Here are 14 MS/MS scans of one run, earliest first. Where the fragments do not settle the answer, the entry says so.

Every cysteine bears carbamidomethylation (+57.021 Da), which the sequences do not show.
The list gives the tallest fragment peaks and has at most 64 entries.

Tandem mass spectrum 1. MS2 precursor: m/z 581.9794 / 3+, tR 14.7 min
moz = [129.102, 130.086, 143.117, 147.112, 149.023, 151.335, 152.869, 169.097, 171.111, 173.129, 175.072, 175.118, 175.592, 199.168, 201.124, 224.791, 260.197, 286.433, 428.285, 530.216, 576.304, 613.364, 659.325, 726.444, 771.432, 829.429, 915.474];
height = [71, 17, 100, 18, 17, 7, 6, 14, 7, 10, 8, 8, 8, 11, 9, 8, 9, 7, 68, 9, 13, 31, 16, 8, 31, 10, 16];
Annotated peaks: {"y1 +K": 147.112, "y2 +L": 260.197, "y4 +PA": 428.285, "y6 +GQ": 613.364, "y8 +GT": 771.432, "y10 +GS": 915.474, "y14^2": 659.325, "b2 +GI": 171.111, "b8": 829.429, "y1-H2O": 129.102, "y1-NH3": 130.086, "a2": 143.117, "precursor-NH3^3": 576.304, "PA internal": 169.097}
Putative peptide: GIKKEN(+0.98)SAGSGTGQPALK 0.90
Monoisotopic mass: 1742.9163 Da
Bond coverage: 8 of 17

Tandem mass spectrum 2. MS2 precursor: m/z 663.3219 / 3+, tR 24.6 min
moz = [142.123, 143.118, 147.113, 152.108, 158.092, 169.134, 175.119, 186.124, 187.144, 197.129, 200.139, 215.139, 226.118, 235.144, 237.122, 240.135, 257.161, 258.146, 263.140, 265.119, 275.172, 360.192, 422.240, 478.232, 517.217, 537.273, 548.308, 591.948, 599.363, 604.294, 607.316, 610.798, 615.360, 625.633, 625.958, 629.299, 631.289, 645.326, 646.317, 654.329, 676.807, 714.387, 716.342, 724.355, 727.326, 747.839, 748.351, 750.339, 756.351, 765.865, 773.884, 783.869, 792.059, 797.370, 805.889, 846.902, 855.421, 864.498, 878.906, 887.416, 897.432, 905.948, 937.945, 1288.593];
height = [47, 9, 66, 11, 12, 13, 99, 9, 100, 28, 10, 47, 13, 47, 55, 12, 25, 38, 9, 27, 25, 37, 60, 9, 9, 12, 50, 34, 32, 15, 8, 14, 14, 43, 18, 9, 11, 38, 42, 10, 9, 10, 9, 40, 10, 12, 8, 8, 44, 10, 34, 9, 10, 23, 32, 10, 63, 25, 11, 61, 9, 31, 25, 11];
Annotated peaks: {"y1 +K": 147.113, "y2 +Q": 275.172, "y3 +F": 422.240, "y4 +N(+0.98)": 537.273, "y12^2": 756.351, "y13^2 +V": 805.889, "y14^2 +Y": 887.416, "y14^3": 591.948, "y15^2 +T": 937.945, "y15^3": 625.633, "b2 +IT": 215.139, "b13^2": 783.869, "y2-H2O": 257.161, "y2-NH3": 258.146, "y12-CH4SO^2": 724.355, "y12-NH3^2": 747.839, "y13-CH4SO^2": 773.884, "y13-NH3^2": 797.370, "y14-CH4SO^2": 855.421, "y14-NH3^2": 878.906, "b2-H2O": 197.129, "b3-H2O": 360.192, "a2": 187.144, "TYVN internal": 478.232}
Putative peptide: ITYVNKM(+15.99)DRENAN(+0.98)FQK 0.70; or ITYVNKM(+15.99)DREN(+0.98)ANFQK 0.15; or ITYVN(+0.98)KM(+15.99)DRENANFQK 0.10
The peaks do not settle the modification site.

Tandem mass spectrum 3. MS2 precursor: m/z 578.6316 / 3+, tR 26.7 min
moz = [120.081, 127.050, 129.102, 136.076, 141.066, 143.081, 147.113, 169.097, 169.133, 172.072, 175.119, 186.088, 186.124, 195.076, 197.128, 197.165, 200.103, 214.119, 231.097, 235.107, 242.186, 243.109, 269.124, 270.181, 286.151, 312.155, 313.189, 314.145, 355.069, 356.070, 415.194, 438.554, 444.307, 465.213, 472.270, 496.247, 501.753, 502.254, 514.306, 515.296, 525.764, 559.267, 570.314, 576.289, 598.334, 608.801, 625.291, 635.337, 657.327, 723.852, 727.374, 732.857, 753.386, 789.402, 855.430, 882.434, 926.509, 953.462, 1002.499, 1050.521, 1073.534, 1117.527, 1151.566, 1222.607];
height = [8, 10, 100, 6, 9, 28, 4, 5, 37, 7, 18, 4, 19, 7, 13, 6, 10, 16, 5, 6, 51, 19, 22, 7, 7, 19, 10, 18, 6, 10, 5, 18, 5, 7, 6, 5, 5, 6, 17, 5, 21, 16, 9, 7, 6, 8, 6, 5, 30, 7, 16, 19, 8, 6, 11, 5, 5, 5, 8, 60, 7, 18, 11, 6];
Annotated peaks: none made
Putative peptide: unassigned

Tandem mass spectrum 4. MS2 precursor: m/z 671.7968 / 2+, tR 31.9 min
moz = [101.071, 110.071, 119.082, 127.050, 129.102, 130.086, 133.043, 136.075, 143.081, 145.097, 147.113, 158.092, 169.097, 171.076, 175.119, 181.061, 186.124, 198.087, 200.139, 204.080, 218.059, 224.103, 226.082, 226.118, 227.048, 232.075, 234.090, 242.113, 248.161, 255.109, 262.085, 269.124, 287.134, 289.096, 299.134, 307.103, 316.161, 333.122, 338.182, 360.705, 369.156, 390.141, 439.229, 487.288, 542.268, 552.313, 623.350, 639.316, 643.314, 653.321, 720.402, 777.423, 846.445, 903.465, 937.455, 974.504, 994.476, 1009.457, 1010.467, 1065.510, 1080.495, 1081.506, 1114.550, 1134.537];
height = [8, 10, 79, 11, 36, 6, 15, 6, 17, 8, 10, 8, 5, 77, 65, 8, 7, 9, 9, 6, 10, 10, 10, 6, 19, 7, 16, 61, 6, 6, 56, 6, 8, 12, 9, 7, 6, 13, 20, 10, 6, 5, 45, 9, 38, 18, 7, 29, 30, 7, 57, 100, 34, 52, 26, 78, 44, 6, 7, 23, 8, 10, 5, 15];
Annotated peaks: none made
Putative peptide: unknown

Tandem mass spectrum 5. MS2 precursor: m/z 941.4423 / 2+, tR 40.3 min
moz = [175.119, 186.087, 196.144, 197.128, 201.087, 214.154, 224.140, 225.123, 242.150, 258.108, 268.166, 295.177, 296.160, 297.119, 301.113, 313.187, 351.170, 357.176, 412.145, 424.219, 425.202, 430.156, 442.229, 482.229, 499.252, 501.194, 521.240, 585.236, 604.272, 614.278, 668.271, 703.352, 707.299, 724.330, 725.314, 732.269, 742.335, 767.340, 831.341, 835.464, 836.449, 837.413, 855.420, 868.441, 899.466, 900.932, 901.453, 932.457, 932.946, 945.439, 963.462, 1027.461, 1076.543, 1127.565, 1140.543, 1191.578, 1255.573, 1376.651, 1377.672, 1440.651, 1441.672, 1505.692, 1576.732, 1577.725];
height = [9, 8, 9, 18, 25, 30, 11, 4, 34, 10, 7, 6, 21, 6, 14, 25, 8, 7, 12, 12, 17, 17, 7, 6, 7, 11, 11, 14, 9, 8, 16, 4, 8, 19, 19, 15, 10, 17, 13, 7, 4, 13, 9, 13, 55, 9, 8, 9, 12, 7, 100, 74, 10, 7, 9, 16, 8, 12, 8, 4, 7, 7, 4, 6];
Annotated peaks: {"y5": 585.236, "y6 +M(+15.99)": 732.269, "y7 +V": 831.341, "y9 +PV": 1027.461, "y10 +I": 1140.543, "y11 +D": 1255.573, "y13 +GQ": 1440.651, "b2 +QL": 242.150, "b3 +A": 313.187, "b4 +E": 442.229, "b5 +G": 499.252, "b7 +QD": 742.335, "b8 +I": 855.420, "y6-CH4SO": 668.271, "y7-CH4SO": 767.340, "y9-CH4SO": 963.462, "y10-CH4SO": 1076.543, "y11-CH4SO": 1191.578, "y13-CH4SO": 1376.651, "y14-CH4SO": 1505.692, "y15-CH4SO": 1576.732, "b2-H2O": 224.140, "b2-NH3": 225.123, "b3-H2O": 295.177, "b3-NH3": 296.160, "b4-H2O": 424.219, "b4-NH3": 425.202, "b5-NH3": 482.229, "b7-H2O": 724.330, "b7-NH3": 725.314, "b8-H2O": 837.413, "a2": 214.154, "GQ internal": 186.087, "PV internal": 197.128, "AE internal": 201.087, "AEG internal": 258.108, "GQD internal": 301.113, "QDI internal": 357.176, "EGQD internal": 430.156, "y15-CH4SO M+1": 1577.725}
Putative peptide: QLAEGQDIPVVM(+15.99)SMM(+31.99)GK 0.35; or QLAEGQDIPVVM(+15.99)SM(+31.99)MGK 0.30; or QLAEGQDIPVVMSM(+31.99)M(+15.99)GK 0.25
The peaks do not settle the modification site.

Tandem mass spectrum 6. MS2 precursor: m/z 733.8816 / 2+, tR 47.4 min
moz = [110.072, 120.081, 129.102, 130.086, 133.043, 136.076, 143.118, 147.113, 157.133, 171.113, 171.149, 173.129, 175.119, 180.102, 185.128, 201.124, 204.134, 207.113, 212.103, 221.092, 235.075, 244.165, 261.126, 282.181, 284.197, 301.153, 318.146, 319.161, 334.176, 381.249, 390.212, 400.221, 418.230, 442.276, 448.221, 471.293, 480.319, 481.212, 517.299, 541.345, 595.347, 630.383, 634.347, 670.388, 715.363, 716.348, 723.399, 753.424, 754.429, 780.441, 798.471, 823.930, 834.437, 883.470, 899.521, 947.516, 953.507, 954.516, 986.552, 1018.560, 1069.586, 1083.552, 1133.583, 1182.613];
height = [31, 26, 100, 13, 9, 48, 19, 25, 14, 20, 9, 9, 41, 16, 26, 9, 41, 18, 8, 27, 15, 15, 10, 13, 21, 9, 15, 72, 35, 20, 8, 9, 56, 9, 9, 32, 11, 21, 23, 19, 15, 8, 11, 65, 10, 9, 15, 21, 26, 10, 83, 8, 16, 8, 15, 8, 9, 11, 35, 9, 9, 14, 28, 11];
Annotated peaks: {"y1 +K": 147.113, "y2 +G": 204.134, "y3 +N(+0.98)": 319.161, "y4 +V": 418.230, "y5 +V": 517.299, "y6 +L": 630.383, "y8 +PA": 798.471, "y9 +T": 899.521, "y10 +S": 986.552, "y11 +M(+15.99)": 1133.583, "b2 +YG": 221.092, "b3 +I": 334.176, "b4 +M(+15.99)": 481.212, "y1-H2O": 129.102, "y1-NH3": 130.086, "y3-H2O": 301.153, "y4-H2O": 400.221, "y11-CH4SO": 1069.586, "PAL internal": 282.181, "ALV internal": 284.197, "GIM(+15.99) internal": 318.146, "PALV internal": 381.249, "PALVV internal": 480.319, "PALVVN(+0.98) internal": 595.347, "imm Y": 136.076}
Putative peptide: YGIM(+15.99)STPALVVN(+0.98)GK 0.99
Monoisotopic mass: 1465.7487 Da
Bond coverage: 11 of 13

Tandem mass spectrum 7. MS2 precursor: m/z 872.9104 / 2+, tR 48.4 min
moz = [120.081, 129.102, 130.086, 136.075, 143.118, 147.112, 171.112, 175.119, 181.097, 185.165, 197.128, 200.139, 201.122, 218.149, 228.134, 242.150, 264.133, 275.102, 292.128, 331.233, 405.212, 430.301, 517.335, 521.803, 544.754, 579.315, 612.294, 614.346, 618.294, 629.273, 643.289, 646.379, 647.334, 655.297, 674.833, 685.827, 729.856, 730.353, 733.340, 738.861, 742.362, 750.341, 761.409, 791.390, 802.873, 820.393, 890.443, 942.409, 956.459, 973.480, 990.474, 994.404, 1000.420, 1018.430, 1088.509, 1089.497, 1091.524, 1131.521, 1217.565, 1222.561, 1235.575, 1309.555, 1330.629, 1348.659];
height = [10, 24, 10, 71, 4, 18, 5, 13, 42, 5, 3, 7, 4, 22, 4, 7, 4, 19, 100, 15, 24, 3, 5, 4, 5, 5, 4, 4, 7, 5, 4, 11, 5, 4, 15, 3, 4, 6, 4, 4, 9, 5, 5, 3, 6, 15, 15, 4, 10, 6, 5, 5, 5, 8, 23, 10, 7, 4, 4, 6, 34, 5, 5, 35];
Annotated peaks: {"y1 +R": 175.119, "y6": 733.340, "y9 +TGV": 990.474, "y10 +T": 1091.524, "y11 +M": 1222.561, "imm F": 120.081}
Putative peptide: M(+15.99)FGAVMTTGVNCGQVR picked at isotope +1 0.35; or MFGAVM(+15.99)TTGVNCGQVR picked at isotope +1 0.15
The peaks do not settle the modification site.

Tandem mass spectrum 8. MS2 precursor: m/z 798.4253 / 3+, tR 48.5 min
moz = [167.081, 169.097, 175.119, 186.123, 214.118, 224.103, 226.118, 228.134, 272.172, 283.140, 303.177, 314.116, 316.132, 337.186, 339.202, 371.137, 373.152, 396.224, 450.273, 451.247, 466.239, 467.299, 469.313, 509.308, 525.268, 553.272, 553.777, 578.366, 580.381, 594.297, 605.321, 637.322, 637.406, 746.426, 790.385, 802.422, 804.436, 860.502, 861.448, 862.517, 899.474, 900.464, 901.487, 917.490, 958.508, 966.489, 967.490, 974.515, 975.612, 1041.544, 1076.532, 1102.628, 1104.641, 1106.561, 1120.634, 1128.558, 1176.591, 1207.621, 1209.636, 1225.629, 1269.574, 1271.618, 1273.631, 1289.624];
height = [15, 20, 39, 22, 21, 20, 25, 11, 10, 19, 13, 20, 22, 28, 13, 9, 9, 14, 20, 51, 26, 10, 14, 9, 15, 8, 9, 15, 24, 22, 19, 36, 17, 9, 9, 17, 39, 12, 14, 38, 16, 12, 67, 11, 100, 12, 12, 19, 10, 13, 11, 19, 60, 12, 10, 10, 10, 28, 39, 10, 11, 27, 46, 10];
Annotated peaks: {"y1 +R": 175.119, "y7": 804.436, "y8 +L": 917.490, "b7": 802.422, "b9 +GV": 958.508, "y8-NH3": 900.464}
Putative peptide: GM(+15.99)LQLKDGVPSVAYLSADEVKR picked at isotope +1 0.35; or IKDTNSPYILAALERNGYQAR 0.20
More than one sequence is compatible with the scan.

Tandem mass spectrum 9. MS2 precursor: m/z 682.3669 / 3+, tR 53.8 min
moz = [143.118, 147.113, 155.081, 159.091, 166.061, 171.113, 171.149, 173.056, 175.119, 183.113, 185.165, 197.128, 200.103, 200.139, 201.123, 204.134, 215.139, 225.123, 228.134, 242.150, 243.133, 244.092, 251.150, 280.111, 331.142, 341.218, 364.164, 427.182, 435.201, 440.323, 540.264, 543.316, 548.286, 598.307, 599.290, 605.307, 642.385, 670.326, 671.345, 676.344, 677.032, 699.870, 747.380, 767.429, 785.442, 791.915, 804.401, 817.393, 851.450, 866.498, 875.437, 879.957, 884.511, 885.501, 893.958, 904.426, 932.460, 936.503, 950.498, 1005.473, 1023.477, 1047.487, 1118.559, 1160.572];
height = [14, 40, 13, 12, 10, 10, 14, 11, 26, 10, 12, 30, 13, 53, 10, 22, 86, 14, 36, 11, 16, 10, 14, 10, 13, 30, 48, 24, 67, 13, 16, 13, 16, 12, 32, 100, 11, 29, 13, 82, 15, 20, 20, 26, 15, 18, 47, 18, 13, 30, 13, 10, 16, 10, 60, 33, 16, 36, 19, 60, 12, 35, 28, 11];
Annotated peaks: {"y1 +K": 147.113, "y2 +G": 204.134, "y3 +C": 364.164, "y4 +A": 435.201, "y5 +I": 548.286, "y6 +G": 605.307, "y7 +A": 676.344, "y8 +A": 747.380, "y9 +G": 804.401, "y10 +A": 875.437, "y11 +G": 932.460, "y12 +N(+0.98)": 1047.487, "y13 +I": 1160.572, "b2 +EL": 243.133, "b7": 785.442, "b8 +V": 884.511, "y15-NH3^2": 671.345, "b2-H2O": 225.123, "b4-H2O": 427.182, "b5-H2O": 540.264, "b7-H2O": 767.429, "b8-H2O": 866.498, "a2": 215.139, "GI-CO internal": 143.118, "GI internal": 171.113, "N(+0.98)G internal": 173.056, "LS-H2O internal": 183.113, "AGA internal": 200.103, "LS internal": 201.123, "AGI internal": 242.150, "N(+0.98)GA internal": 244.092, "LKVV internal": 440.323}
Putative peptide: ELSDLKVVIN(+0.98)GAGAAGIACGK picked at isotope +1 0.90
Monoisotopic mass: 2043.0670 Da
Bond coverage: 15 of 20

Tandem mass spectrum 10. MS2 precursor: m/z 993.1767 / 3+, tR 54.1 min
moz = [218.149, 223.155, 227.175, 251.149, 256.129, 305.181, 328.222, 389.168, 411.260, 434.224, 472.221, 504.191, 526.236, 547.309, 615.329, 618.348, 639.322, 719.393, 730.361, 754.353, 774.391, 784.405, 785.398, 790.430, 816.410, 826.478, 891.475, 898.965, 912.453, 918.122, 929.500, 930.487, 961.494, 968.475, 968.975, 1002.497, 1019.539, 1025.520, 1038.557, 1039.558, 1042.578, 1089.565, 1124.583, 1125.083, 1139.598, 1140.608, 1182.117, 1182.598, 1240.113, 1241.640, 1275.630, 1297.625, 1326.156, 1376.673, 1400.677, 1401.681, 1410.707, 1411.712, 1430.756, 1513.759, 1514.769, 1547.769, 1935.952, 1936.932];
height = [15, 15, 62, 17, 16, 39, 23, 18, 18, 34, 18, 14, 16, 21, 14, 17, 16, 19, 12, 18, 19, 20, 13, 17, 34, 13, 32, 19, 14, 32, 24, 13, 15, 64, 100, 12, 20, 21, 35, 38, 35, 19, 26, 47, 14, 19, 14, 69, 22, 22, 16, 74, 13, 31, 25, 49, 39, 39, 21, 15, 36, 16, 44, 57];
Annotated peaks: {"y2 +AK": 218.149, "y3 +S": 305.181, "y4 +E": 434.224, "y5 +I": 547.309, "y6 +A": 618.348, "y7 +T": 719.393, "y8 +A": 790.430, "y9 +T": 891.475, "y10 +Q": 1019.539, "y11 +Y": 1182.598, "y12 +D": 1297.625, "y13 +I": 1410.707, "y14 +H": 1547.769, "y14^2": 774.391, "y18": 1935.952, "y18^2": 968.475, "y21^2 +AKI": 1124.583, "b2 +II": 227.175, "b3 +T": 328.222, "b6 +TAD": 615.329, "b7 +N(+0.98)": 730.361, "b9 +AK": 929.500, "b10 +I": 1042.578, "b14": 1430.756, "b15^2 +H": 784.405, "y10-NH3": 1002.497, "b4-H2O": 411.260, "HI-CO internal": 223.155, "HI internal": 251.149, "TTAD internal": 389.168, "PGAYHI internal": 639.322, "y18^2 M+1": 968.975, "y21^2 M+1": 1125.083, "y13 M+1": 1411.712}
Putative peptide: IITTADN(+0.98)AKIPGAYHIDYQTATAIESAK 0.95
Monoisotopic mass: 2976.5080 Da
Bond coverage: 19 of 27

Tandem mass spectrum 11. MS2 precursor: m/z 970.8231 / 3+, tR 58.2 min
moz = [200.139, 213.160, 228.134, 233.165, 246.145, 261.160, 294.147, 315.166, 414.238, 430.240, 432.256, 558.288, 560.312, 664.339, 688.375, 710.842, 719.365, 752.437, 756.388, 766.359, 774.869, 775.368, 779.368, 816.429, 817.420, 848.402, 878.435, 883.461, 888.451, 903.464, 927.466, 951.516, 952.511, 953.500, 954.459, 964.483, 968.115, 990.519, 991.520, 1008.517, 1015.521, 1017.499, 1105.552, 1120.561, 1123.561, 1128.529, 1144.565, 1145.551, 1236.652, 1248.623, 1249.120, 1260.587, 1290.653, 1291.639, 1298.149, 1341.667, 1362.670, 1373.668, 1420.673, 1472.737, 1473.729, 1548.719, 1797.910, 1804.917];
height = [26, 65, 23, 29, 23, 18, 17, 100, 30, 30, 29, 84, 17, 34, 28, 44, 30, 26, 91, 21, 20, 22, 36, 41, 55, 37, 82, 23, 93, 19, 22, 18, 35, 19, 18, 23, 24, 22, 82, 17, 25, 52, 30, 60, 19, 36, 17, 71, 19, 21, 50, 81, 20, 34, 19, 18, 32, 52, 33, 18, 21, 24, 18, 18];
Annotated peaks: {"y4": 432.256, "y5 +Q": 560.312, "y6 +Q": 688.375, "y7 +E": 817.420, "y8 +A": 888.451, "y9 +E": 1017.499, "y10 +Q": 1145.551, "y11 +D": 1260.587, "y12 +L": 1373.668, "y13 +V": 1472.737, "y16 +GKF": 1804.917, "y21^2": 1248.623, "y22^2 +V": 1298.149, "b3 +SVQ": 315.166, "b4 +V": 414.238, "b8": 990.519, "b9 +D": 1105.552, "b11 +GK": 1290.653, "b12^2 +F": 719.365, "y10-NH3": 1128.529, "b10-H2O": 1144.565, "b12-NH3^2": 710.842, "b14-H2O^2": 816.429, "precursor-H2O^3": 964.483, "VQ-CO internal": 200.139, "VL internal": 213.160, "VQ internal": 228.134, "b8 M+1": 991.520, "y21^2 M+1": 1249.120, "y13 M+1": 1473.729}
Putative peptide: SVQVFCLRDGKFVLDQEAEQQGTVR picked at isotope +1 0.99
Monoisotopic mass: 2908.4501 Da
Bond coverage: 15 of 24

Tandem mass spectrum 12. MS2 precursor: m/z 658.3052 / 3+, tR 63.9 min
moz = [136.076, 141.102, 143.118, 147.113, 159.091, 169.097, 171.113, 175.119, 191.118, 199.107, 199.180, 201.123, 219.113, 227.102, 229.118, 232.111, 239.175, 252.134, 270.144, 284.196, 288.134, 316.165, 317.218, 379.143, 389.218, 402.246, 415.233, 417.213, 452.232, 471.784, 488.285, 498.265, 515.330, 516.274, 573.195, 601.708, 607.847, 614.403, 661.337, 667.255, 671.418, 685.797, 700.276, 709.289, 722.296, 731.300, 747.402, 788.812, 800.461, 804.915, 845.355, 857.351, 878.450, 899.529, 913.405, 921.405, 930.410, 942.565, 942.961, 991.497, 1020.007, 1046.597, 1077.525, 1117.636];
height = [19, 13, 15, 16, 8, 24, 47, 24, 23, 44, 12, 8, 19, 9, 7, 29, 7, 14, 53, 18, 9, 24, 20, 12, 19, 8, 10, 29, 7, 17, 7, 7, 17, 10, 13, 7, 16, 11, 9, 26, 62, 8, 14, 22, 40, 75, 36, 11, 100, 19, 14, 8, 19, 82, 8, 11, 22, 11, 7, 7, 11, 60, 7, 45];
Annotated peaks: {"y1 +K": 147.113, "y3 +GL": 317.218, "y8": 913.405, "y13^2": 731.300, "y14^2 +D": 788.812, "y15^2 +L": 845.355, "y17^2 +GL": 930.410, "b2 +LG": 171.113, "b3 +L": 284.196, "y13-H2O^2": 722.296, "y17-H2O^2": 921.405, "a2": 143.118, "imm Y": 136.076}
Putative peptide: LGLLDPANVETYCGDGLK with a calcium ion in place of two protons (+37.947 Da) (unlocalised) 0.40

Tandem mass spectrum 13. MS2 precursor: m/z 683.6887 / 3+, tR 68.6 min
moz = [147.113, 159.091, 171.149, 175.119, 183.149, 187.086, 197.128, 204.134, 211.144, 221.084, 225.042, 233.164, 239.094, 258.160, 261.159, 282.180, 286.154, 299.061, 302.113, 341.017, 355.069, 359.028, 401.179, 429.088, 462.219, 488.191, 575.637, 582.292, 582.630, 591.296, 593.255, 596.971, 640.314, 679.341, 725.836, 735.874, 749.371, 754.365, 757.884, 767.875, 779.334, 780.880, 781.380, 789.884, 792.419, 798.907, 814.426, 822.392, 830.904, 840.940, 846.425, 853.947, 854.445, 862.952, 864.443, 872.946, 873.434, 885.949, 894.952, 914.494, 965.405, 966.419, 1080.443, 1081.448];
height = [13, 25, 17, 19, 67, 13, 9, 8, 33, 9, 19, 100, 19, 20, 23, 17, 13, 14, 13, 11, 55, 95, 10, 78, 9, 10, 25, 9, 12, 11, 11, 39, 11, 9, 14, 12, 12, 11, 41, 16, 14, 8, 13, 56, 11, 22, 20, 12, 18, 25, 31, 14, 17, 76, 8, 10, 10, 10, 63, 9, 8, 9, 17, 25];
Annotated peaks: {"y1 +K": 147.113, "y6": 679.341, "y7 +I": 792.419, "y14^2": 754.365, "y15^2 +A": 789.884, "y16^2 +L": 846.425, "y17^3 +P": 596.971, "b2 +LF": 261.159, "b17^2": 894.952, "y15-CH4SO^2": 757.884, "y15-H2O^2": 780.880, "y16-CH4SO^2": 814.426, "b17-H2O^2": 885.949, "a2": 233.164, "PLA internal": 282.180, "y15-H2O^2 M+1": 781.380}
Putative peptide: LFPLAVEHGAALIGLTM(+15.99)NK, carrying a calcium ion in place of two protons (+37.947 Da) at an undetermined site 0.40

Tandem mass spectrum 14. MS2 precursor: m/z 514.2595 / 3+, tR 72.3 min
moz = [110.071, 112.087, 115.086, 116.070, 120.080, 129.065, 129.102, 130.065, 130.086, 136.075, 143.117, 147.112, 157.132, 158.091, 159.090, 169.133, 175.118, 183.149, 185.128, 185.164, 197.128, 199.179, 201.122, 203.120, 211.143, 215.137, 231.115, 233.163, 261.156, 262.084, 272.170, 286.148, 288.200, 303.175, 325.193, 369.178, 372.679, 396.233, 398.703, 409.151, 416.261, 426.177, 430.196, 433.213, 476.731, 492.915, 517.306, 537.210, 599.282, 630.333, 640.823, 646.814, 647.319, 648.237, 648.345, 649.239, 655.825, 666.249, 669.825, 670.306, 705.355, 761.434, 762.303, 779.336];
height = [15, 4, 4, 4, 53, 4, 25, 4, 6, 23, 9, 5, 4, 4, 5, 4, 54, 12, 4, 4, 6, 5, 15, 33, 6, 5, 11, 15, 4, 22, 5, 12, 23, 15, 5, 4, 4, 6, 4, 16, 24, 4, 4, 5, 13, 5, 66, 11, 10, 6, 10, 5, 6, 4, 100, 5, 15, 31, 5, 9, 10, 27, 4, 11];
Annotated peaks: {"y1 +R": 175.118, "y2 +Q": 303.175, "y3 +L": 416.261, "y4 +T": 517.306, "y5 +M": 648.345, "y6 +I": 761.434, "b2 +M(+15.99)N": 262.084, "b3 +F": 409.151, "b4 +Q": 537.210, "b5 +E": 666.249, "b6 +L": 779.336, "y1-NH3": 158.091, "y2-NH3": 286.148, "y5-H2O": 630.333, "b5-H2O": 648.237, "b6-NH3": 762.303, "TL-H2O internal": 197.128, "TL internal": 215.137, "imm R-NH3": 112.087, "imm F": 120.080, "b5-H2O M+1": 649.239}
Putative peptide: M(+15.99)NFQELIMTLQR picked at isotope +1 0.99
Monoisotopic mass: 1538.7585 Da
Bond coverage: 10 of 11

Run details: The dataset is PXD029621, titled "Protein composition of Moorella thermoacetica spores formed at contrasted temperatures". Origin (species): Moorella thermoacetica ATCC 39073. Sample details: strain: ATCC 39073; material: spores; treatment: sporulation at 55 °C; medium: meat liver agar; extract: total spore protein extract. The sample was digested using trypsin. Fragmentation was carried out by HCD, with Exactive Plus as the instrument.